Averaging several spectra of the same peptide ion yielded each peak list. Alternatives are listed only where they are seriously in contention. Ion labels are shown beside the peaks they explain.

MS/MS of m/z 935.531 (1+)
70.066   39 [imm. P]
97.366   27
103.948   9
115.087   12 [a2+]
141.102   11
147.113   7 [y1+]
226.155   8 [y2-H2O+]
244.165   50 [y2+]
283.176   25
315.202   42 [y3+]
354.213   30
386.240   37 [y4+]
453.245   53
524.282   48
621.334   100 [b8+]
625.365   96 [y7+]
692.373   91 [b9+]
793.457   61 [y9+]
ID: AAPAPAAAAPK
Est. probability: 99%
Monoisotopic mass: 934.5236 Da
Source protein: PTS system mannose-specific EIIAB component (manX, P69797)
Location: 137-147
Protein's organism: Escherichia coli

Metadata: The material is from Escherichia coli. The data were collected using HCD fragmentation.